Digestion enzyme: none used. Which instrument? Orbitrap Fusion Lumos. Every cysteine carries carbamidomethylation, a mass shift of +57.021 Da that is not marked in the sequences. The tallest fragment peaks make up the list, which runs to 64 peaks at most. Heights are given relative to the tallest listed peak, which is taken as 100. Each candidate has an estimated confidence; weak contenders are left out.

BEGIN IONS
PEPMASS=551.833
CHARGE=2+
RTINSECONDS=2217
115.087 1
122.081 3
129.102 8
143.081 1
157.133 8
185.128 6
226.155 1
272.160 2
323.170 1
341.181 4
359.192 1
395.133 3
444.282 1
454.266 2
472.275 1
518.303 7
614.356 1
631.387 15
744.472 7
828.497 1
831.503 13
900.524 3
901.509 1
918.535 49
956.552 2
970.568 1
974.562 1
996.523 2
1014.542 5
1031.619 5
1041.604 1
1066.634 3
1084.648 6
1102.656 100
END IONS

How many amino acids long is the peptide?
Number of residues: 10.

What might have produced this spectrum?
ALSSIISRQK, probability 0.99

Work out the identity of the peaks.
- 1102.656: precursor
- 918.535: y8
- 631.387: y5
- 831.503: y7
- 129.102: y1-H2O
- 157.133: a2
- 744.472: y6
- 518.303: y4
- 185.128: b2
- 1031.619: y9
- 341.181: b4-H2O
- 900.524: y8-H2O
- 454.266: b5-H2O
- 956.552: b9
- 272.160: b3
- 828.497: b8
- 444.282: a5
- 901.509: y8-NH3
- 472.275: b5
- 359.192: b4
- 614.356: y5-NH3